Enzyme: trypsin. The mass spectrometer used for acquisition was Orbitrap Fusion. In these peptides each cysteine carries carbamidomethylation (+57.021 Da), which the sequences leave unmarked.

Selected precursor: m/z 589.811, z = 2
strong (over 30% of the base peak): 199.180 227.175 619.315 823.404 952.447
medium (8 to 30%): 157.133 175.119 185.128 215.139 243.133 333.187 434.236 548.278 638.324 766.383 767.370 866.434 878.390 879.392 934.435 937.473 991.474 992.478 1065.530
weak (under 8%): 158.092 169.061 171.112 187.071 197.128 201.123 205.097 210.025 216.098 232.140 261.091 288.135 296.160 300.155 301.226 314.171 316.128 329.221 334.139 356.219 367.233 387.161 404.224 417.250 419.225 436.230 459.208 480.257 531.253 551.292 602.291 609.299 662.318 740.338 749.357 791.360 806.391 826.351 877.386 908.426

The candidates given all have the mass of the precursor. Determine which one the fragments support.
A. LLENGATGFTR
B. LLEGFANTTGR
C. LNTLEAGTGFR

Best fit: B
The b and y ions that match come to 7 for A, 12 for B and 3 for C.

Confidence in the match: 0.99
Marked peaks: 175.119 [y1], 232.140 [y2], 333.187 [y3], 434.236 [y4], 548.278 [y5], 619.315 [y6], 766.383 [y7], 823.404 [y8], 952.447 [y9], 1065.530 [y10], 227.175 [b2], 356.219 [b3], 158.092 [y1-NH3], 531.253 [y5-NH3], 602.291 [y6-NH3], 749.357 [y7-NH3], 934.435 [y9-H2O], 199.180 [a2], 169.061 [int EG-H2O], 187.071 [int EG], 205.097 [int GF], 215.139 [int LE-CO], 216.098 [int NT], 243.133 [int LE], 300.155 [int LEG], 316.128 [int EGF-H2O], 334.139 [int EGF]